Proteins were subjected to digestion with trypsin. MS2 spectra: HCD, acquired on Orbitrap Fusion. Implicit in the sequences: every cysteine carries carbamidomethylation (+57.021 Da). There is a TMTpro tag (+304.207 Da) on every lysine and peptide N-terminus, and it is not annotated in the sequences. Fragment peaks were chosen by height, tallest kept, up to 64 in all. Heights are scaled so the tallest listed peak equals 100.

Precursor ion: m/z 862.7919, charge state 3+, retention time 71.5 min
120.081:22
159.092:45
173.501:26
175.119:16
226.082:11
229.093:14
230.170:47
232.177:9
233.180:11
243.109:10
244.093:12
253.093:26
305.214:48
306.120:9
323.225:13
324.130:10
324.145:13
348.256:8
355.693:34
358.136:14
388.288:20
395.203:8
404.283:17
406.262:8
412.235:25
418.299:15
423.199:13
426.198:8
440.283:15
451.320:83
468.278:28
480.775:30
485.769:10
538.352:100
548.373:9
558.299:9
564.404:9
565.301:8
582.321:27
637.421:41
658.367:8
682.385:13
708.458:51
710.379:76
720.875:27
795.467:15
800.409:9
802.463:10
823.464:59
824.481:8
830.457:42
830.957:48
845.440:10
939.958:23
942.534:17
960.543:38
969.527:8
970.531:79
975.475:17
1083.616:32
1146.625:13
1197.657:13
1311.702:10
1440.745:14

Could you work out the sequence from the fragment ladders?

With a charge of 3+, the precursor at m/z 862.7919 amounts to 2585.354 Da as a neutral molecule.

We read the y series from the C-terminus, starting from water plus a proton (19.018):
y1 451.320: +432.302 = K(+304.21)
y2 538.352: +87.032 = S
y3 637.421: +99.069 = V
y4 708.458: +71.037 = A
y6 960.543: +252.085 = perhaps D + H (order unknown)
y7 1146.625: +186.082 = W
From the end of the y ladder to the whole peptide (MH+): 1439.74 = a gap, not read here

In the b series, reading runs from the N-terminus and begins at a proton (1.007):
b1 468.278: +467.271 = Y with the terminal +304.21
b2 582.321: +114.043 = N
b3 710.379: +128.058 = Q
b4 823.464: +113.085 = L/I
b5 970.531: +147.067 = F
b6 1083.616: +113.085 = L/I
b7 1197.657: +114.041 = N
b8 1311.702: +114.045 = N
b9 1440.745: +129.043 = E

Together the steps give YNQLFLNNEW[gap 252.085]AVSK, with each open stretch written as its mass. Read L as L or I.

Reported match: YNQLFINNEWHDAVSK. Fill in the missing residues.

252.085 = HD (calculated 252.086)
Peptide mass: 2585.352 Da (calculated).

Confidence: very high
Fragment assignments:
mz,ion
538.352,y2
451.320,y1
970.531,b5
710.379,b3
823.464,b4
708.458,y4
305.214,whole tag
159.092,imm W
637.421,y3
960.543,y6
1083.616,b6
480.775,y6^2
468.278,b1
582.321,b2
253.093,int(HD)
939.958,b12^2
120.081,imm F
942.534,y6-18
975.475,b13^2
440.283,a1
795.467,a4
229.093,int(NN)
1440.745,b9
358.136,int(NNE)
423.199,int(HDAV)
1146.625,y7
1197.657,b7
324.145,int(WH)
682.385,a3
244.093,int(NE)
226.082,int(NE-18)
243.109,int(NQ)
324.130,int(HDA)
1311.702,b8
800.409,y11-17^2